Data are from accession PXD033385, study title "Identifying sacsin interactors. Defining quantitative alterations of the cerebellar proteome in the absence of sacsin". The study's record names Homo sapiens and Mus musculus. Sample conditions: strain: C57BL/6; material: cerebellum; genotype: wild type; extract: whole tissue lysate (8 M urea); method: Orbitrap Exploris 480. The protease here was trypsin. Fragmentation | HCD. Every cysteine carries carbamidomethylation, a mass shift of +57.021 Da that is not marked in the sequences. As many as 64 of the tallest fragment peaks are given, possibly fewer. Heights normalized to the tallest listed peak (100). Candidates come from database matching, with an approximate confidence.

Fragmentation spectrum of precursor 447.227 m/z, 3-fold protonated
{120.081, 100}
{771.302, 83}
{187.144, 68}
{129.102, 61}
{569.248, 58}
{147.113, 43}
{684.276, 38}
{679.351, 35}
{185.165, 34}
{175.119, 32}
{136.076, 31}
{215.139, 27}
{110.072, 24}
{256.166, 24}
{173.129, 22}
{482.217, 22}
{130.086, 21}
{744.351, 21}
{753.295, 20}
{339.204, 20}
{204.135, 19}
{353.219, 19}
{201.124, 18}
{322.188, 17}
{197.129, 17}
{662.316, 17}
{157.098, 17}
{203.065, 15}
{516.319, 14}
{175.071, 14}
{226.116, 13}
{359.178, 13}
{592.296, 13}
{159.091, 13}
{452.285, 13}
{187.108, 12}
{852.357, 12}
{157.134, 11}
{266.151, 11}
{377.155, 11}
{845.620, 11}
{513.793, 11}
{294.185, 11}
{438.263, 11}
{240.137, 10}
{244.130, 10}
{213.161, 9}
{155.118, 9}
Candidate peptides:
  VGVLTVSDSCFR (0.99)
Theoretical neutral mass: 1338.6602 Da
Intensity explained: 65%
Backbone bonds with an ion: 8 of 11
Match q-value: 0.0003
Precursor neutral mass: 1338.659 Da
Residues the ladder does not order: V1-G2, L4-V6
Fragment ions: 120.08 [imm(F)] | 771.30 [y6] | 187.14 [int(LT-CO)] | 129.10 [a2] | 569.25 [y4] | 684.28 [y5] | 185.17 [int(VL-CO)] | 175.12 [y1] | 215.14 [int(LT)] | 256.17 [b3] | 173.13 [int(TV-CO)] | 482.22 [y3] | 753.30 [y6-H2O] | 201.12 [int(TV)] | 322.19 [y2] | 197.13 [int(LT-H2O)] | 157.10 [b2] | 203.07 [int(SD)] | 175.07 [int(SD-CO)] | 592.30 [y10 2+] | 452.29 [b5-H2O] | 187.11 [int(VS)] | 852.36 [y7-H2O] | 377.16 [y6-H2O 2+] | 213.16 [int(VL)]